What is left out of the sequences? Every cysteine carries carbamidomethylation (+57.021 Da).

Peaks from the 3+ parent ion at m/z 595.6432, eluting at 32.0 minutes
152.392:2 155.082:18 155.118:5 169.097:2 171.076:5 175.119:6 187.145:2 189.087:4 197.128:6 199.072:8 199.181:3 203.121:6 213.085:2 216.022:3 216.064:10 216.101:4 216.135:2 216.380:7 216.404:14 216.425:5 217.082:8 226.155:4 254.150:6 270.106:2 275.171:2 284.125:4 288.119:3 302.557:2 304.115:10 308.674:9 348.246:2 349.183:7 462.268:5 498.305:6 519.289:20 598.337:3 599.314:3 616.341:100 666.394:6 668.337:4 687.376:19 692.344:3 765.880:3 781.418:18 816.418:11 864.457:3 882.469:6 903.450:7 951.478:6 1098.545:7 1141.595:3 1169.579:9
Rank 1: LLRDPADTSEAPGLSSR
Match confidence: secure, 99%
Precursor mass error: +0.7 ppm
Backbone bonds with an ion: 11 of 16
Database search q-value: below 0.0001
Protein: Secretogranin-1 (CHGB, P23389)
Residues: 85-101
Protein's organism: Bos taurus
Order not fixed by the main ion series: L1-D4, P5-A6
Fragment ions:
y6	616.341
y5	519.289
y7	687.376
b7	781.418
int PG	155.082
y8	816.418
int DTS	304.115
b11	1169.579
y6^2+	308.674
int DT	217.082
int DT-H2O	199.072
y3	349.183
y9	903.450
b10	1098.545
b4	498.305
b6	666.394
y1	175.119
b8	882.469
y4	462.268
int TS-H2O	171.076
int TS	189.087
int DPA	284.125
int ADT	288.119
y6-NH3	599.314
a2	199.181
b8-H2O	864.457
y6-H2O	598.337
int PA	169.097
int DP	213.085
int ADT-H2O	270.106

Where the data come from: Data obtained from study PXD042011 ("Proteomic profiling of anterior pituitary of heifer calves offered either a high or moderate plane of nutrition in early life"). Sample species: Bos taurus. Sample conditions: material: anterior pituitary; time: 21 weeks of age. The digestion used trypsin. Note that the data were acquired on Q Exactive HF with HCD fragmentation.